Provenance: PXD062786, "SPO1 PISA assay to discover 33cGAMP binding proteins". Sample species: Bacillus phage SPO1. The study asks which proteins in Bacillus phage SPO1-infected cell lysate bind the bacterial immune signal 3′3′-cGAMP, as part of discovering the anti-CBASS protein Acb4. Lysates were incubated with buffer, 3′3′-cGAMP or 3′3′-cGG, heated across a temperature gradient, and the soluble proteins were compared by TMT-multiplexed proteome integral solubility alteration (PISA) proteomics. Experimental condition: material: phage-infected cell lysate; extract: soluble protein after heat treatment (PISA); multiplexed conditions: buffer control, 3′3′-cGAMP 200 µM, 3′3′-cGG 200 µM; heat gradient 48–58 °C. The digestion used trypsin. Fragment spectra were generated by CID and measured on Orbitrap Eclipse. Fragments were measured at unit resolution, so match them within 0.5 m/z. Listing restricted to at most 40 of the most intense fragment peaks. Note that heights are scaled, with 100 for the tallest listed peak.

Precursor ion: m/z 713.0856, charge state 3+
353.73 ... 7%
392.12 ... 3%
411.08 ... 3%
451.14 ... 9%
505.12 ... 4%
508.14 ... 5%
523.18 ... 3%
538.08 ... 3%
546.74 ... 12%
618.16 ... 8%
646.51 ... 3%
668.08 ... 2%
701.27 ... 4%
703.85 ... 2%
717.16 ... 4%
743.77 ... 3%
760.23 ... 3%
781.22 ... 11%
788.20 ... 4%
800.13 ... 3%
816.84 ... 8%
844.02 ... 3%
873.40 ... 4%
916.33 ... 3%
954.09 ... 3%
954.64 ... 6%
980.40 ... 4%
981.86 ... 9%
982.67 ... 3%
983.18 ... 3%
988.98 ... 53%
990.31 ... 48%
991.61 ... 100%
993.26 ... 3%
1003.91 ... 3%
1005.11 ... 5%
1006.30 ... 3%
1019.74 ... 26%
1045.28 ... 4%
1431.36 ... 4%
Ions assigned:
- y3++ +VK[TMTpro]R, 353.73
- y4++ +D, 411.08
- y7++ +AAE, 546.74
- y12++, 816.84
- y13++ +I, 873.40
- b1 +[TMTpro]-S, 392.12
- b2 +I, 505.12
- b3 +L, 618.16
- b4 +V, 717.16
- b5 +A, 788.20
- b6 +Q, 916.33
- b7 +E, 1045.28
- b7++, 523.18
- b11, 1431.36
- b13++ +VK[TMTpro], 981.86
Peptide candidates: {"[TMTpro]-SILVAQEAAEDVK[TMTpro]R": 0.99}
Molecular formula: C81[13C]14H163N21[15N]4O29 | Calculated monoisotopic mass: 2136.2400 Da | Share of listed intensity explained: 20% | Bonds covered: 10 of 13 | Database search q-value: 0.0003 | Precursor neutral mass: 2136.235 Da | Order taken from the database: A8-E10, V12-K13